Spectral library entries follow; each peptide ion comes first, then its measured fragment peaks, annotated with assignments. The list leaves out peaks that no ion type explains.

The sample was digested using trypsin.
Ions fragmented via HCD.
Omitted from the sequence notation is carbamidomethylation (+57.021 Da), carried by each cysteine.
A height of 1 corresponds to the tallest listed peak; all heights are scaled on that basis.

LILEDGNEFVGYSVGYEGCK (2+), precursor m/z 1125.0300
199.181=0.54 a2
215.139=0.05 int. LE-CO
227.176=0.53 b2
243.134=0.14 int. LE
307.144=0.07 y2
340.262=0.11 b3
356.216=0.05 int. ILE
358.163=0.14 int. LED
364.165=0.28 y3
416.140=0.07 int. EDGN
475.198=0.06 y4-H2O
493.209=0.22 y4
584.334=0.05 b5
623.344=0.04 b6-H2O
656.268=0.13 y5
713.293=0.62 y6
812.361=0.20 y7
867.402=0.06 b8-NH3
881.391=0.04 y8-H2O
884.436=0.05 b8
899.393=0.47 y8
1062.463=0.17 y9
1101.470=0.04 y10-H2O
1119.480=1.00 y10
1218.552=0.36 y11
1365.618=0.29 y12
1494.663=0.09 y13
1608.721=0.05 y14
1665.724=0.11 y15
1780.759=0.13 y16
1909.806=0.07 y17
Certainty: 0.99